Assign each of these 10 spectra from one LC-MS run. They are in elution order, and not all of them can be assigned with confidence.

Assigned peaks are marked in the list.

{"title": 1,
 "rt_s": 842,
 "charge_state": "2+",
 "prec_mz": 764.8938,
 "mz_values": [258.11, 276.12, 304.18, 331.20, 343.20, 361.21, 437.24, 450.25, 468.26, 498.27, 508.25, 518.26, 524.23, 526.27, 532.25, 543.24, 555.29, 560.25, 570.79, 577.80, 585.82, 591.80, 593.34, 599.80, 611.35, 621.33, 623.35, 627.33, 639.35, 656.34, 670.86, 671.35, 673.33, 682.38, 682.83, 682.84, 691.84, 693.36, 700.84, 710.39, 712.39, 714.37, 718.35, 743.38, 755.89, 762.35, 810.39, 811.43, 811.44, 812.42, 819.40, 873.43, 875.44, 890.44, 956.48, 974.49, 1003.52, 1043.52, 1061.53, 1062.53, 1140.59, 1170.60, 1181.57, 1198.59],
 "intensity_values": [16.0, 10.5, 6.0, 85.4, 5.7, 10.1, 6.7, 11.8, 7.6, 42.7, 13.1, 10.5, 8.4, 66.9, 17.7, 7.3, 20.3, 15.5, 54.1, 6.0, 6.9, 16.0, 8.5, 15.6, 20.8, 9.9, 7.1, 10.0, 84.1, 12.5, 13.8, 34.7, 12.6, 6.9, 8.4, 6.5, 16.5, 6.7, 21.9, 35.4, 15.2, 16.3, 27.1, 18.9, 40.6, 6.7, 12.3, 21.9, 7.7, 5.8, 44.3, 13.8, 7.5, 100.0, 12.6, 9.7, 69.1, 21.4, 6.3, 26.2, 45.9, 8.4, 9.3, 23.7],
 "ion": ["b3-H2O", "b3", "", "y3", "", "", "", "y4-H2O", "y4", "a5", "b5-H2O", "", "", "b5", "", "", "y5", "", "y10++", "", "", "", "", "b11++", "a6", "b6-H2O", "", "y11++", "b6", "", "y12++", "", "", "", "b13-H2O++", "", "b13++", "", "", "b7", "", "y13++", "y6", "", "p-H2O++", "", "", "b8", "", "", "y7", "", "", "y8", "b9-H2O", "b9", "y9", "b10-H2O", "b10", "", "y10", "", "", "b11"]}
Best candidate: TSSIHLATYSHP[Oxidation]AK
ID confidence: 75%
Lower-ranked matches: none of these, 25%
Neutral mass: 1527.773 Da

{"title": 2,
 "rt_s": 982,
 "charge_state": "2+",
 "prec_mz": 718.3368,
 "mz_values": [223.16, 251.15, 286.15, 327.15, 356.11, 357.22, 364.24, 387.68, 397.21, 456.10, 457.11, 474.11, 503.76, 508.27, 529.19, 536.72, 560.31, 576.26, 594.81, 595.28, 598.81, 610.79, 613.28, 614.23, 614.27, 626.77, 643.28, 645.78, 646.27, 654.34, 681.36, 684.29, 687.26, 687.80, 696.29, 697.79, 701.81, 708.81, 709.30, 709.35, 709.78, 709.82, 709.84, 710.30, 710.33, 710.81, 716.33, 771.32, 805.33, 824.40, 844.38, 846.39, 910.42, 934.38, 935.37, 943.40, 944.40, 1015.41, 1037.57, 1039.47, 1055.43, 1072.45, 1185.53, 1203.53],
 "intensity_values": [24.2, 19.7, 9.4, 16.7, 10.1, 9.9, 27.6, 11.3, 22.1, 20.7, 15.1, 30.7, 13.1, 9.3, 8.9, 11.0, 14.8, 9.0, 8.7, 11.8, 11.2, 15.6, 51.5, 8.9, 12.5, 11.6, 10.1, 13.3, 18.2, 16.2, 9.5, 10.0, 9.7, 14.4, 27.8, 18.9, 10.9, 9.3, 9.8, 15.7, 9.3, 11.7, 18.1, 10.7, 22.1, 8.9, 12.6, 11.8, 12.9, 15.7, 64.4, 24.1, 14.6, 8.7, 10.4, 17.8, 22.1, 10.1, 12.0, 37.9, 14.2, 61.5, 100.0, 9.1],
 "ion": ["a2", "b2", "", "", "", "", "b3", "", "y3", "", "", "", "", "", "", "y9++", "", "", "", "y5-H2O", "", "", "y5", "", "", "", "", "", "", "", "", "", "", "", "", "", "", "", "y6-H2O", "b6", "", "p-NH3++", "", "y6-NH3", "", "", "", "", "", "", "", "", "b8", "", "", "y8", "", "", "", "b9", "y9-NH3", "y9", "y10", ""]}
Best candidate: HIIETDNSEYSK
ID confidence: 99%
Bond coverage: 7 of 11 | Neutral mass: 1434.659 Da

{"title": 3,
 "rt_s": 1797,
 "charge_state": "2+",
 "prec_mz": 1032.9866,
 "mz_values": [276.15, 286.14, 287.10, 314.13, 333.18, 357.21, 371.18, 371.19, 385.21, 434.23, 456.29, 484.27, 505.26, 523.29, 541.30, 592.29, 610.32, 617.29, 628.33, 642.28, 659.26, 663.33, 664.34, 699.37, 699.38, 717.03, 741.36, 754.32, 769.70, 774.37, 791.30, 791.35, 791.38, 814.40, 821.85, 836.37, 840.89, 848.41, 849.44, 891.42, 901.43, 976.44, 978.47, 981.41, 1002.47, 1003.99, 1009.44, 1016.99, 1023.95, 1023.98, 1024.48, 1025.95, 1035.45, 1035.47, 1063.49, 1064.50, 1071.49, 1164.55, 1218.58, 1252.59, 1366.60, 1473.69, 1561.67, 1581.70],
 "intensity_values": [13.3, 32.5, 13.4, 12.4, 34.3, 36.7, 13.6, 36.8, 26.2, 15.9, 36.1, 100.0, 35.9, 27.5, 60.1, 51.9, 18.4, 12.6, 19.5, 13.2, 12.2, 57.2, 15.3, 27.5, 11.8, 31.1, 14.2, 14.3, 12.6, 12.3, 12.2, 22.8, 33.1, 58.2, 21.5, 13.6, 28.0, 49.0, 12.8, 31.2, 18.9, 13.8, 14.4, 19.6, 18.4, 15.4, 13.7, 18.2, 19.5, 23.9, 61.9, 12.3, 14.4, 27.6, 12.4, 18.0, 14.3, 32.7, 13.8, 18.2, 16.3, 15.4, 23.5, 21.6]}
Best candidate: not identified
Neutral mass: 2063.959 Da

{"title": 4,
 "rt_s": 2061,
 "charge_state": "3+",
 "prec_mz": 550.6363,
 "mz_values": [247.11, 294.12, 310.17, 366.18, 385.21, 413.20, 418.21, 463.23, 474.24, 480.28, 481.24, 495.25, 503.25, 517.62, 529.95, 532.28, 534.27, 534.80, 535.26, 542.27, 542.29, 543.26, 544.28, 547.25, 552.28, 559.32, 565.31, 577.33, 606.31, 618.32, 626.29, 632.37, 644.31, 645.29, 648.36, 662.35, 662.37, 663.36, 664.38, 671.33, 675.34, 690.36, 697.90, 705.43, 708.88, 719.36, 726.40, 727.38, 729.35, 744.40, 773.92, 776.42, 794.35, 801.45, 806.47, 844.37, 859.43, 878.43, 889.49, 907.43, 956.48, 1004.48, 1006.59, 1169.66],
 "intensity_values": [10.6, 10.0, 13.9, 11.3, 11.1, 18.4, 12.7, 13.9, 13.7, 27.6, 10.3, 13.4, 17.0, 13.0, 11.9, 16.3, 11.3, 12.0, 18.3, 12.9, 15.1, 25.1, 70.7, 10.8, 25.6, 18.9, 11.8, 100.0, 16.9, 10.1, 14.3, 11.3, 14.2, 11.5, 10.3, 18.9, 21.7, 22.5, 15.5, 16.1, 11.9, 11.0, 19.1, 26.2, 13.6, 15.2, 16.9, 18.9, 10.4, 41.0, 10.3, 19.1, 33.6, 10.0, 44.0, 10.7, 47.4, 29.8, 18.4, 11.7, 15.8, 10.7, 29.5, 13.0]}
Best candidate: unassigned
Neutral mass: 1648.887 Da

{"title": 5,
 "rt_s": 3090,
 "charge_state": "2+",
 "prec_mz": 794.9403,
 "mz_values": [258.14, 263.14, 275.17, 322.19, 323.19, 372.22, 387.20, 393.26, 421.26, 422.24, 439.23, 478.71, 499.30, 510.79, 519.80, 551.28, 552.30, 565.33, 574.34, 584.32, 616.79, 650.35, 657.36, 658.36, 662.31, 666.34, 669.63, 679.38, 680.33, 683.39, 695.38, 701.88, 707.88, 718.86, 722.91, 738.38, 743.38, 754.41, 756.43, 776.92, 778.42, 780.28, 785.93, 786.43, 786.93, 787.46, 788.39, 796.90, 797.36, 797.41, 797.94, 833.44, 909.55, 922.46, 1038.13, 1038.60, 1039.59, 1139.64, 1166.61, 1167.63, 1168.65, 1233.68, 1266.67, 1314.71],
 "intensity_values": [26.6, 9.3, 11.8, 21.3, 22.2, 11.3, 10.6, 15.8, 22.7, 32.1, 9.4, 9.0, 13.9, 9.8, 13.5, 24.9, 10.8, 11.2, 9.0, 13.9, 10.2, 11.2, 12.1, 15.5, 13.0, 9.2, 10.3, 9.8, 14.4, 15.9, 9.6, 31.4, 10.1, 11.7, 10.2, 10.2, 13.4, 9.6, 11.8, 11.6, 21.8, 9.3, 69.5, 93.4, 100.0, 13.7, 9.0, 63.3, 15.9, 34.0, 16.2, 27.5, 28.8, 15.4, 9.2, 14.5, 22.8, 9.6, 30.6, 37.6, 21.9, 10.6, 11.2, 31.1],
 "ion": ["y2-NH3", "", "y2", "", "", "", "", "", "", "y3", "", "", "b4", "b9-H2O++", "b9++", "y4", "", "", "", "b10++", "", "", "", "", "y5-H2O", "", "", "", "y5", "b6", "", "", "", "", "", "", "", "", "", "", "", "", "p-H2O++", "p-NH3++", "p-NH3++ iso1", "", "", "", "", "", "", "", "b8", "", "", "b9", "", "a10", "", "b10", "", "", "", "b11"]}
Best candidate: QTLRP[Oxidation]ALLEEFQK
ID confidence: 70%
Lower-ranked matches: none of these, 30%
Neutral mass: 1587.866 Da

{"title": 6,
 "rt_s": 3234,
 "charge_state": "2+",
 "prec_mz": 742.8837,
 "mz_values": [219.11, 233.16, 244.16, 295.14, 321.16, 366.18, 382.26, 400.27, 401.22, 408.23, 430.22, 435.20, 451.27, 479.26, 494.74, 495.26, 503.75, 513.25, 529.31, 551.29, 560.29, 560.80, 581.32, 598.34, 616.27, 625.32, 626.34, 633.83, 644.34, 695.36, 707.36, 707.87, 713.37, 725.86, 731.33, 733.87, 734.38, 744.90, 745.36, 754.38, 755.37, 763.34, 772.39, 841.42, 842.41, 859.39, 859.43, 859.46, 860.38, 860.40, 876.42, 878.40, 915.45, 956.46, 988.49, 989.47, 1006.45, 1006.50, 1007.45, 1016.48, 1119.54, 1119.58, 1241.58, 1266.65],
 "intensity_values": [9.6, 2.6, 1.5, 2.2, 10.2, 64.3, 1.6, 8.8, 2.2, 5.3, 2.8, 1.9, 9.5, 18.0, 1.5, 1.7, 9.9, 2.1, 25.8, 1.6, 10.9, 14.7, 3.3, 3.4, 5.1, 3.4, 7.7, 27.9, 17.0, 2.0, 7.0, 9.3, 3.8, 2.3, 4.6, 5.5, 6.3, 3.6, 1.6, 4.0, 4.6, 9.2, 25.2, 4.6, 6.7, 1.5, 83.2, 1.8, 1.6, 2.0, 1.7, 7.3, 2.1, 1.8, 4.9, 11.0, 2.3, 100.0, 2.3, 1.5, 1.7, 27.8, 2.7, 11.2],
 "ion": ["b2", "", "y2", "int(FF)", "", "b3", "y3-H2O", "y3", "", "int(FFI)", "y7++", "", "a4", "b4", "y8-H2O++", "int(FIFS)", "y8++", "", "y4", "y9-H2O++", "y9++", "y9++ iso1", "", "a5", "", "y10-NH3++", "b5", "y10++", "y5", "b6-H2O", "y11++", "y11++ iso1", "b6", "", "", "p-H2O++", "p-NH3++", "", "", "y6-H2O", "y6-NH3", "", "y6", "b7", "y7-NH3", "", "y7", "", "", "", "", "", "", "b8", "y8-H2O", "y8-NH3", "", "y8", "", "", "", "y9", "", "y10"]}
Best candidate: AFFIFSQDERPK
ID confidence: 99%
Bond coverage: 10 of 11 | Neutral mass: 1483.753 Da

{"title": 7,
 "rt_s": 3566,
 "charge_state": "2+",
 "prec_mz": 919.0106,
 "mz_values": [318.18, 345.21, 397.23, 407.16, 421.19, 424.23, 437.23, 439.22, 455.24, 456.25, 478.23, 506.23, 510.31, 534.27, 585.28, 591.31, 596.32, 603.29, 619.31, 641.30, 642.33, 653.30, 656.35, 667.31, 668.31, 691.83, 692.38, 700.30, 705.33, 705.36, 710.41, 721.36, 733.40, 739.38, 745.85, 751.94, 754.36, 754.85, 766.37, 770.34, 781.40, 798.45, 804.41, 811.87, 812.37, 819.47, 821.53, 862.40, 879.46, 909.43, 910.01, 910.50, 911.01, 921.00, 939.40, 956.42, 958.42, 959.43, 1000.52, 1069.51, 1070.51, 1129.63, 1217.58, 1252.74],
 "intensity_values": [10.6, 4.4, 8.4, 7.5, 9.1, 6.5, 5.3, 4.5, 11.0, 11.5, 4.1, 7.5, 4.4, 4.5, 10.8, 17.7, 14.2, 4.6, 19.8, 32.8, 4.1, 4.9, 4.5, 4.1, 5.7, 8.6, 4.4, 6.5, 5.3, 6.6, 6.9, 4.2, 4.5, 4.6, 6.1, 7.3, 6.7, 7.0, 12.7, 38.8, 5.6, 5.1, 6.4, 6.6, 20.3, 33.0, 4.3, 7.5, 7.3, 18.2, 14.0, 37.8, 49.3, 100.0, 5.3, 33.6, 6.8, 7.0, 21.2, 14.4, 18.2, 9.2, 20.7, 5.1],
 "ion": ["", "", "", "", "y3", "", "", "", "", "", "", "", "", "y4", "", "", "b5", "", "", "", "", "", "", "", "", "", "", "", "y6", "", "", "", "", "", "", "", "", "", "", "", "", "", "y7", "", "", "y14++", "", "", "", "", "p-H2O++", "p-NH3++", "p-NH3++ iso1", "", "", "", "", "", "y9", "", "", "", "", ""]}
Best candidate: QAPWLVK[Methyl]PVVNGIC[Carbamidomethyl]NK
ID confidence: 35%
Lower-ranked matches: none of these, 65%
Neutral mass: 1836.007 Da

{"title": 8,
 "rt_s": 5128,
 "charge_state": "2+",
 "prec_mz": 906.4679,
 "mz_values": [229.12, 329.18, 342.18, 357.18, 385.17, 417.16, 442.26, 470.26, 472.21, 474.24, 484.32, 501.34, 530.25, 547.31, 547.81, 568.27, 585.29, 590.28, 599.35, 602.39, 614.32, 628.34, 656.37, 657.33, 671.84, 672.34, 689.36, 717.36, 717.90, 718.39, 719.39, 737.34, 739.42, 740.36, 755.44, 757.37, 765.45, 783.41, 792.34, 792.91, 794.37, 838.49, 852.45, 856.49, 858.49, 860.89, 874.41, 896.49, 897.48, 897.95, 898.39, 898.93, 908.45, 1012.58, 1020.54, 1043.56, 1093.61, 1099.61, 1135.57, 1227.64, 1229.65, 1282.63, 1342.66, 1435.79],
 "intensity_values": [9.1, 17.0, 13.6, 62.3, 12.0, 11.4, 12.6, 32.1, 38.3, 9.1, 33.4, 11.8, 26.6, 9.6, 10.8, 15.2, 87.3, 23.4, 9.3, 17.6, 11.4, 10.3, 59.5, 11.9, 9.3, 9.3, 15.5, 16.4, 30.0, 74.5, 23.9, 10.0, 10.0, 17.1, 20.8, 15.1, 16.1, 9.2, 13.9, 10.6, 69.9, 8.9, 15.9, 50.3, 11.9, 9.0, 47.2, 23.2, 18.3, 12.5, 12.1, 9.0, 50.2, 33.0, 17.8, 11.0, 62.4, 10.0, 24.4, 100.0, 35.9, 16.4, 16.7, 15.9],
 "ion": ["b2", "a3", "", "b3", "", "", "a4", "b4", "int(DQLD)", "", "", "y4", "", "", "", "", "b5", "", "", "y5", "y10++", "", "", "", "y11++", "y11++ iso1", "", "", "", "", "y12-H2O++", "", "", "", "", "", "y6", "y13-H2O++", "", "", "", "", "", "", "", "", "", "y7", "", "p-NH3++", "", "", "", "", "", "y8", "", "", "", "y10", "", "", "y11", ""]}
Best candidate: LDQLDPSFMYTQIIK
ID confidence: 50%
Lower-ranked matches: LDQLDPSFMYTQLIK, 20%; LDQLDPSFMYTQILK, 20%
Neutral mass: 1810.921 Da

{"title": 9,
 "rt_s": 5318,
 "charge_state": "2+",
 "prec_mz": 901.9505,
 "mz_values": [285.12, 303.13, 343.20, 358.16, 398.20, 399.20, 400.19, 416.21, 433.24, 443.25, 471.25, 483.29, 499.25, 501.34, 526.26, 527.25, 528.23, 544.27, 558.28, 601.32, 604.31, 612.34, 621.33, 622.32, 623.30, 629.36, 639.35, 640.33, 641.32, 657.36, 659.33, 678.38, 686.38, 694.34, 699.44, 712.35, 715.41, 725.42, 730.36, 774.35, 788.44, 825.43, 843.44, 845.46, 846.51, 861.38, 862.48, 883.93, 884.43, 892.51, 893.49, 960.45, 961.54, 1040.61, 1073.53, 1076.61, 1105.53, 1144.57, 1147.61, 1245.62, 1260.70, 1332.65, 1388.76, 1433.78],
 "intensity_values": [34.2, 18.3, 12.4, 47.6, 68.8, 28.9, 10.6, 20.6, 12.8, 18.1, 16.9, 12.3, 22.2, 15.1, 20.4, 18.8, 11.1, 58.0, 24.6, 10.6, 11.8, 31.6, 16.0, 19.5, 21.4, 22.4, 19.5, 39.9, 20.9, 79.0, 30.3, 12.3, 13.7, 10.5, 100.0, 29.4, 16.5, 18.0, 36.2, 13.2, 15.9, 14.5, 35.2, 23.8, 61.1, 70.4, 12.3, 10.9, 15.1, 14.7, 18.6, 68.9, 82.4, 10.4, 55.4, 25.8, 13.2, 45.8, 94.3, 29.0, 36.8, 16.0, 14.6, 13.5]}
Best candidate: unidentified
Neutral mass: 1801.886 Da

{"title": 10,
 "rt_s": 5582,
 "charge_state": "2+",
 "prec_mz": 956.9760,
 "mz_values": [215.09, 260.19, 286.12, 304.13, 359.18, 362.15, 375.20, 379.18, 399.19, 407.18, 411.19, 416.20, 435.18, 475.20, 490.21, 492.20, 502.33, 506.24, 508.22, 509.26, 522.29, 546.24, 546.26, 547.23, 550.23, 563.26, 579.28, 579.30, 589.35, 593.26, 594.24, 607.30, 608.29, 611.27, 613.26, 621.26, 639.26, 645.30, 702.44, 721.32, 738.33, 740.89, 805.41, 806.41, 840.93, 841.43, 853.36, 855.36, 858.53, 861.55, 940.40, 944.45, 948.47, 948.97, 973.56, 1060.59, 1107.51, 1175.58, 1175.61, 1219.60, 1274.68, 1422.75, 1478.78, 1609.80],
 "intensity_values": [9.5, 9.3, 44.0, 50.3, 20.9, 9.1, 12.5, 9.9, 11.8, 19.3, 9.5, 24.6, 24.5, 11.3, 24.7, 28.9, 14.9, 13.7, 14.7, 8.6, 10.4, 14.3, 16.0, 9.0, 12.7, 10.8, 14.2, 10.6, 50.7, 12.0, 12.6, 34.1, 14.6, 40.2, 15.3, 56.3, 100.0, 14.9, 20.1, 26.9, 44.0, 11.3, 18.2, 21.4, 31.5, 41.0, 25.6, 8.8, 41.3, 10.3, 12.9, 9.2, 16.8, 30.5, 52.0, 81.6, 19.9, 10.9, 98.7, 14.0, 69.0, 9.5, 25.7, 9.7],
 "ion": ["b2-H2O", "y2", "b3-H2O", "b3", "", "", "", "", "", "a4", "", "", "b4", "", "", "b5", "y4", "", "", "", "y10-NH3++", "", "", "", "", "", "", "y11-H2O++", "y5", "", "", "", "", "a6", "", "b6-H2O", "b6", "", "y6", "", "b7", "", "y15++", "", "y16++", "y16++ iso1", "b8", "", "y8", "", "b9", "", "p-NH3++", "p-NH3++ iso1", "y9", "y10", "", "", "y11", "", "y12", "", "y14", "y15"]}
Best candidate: MTAMGFVDSN[Deamidated]GVLSELIK
ID confidence: 99%
Bond coverage: 13 of 17 | Neutral mass: 1911.937 Da

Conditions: In terms of species, the sample is from Adineta vaga. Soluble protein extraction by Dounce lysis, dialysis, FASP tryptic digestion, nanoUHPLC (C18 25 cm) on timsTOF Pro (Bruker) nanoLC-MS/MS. Conditions of this sample: material: whole animal soluble protein extract. Proteins were proteolysed with trypsin. These spectra were measured on timsTOF Pro.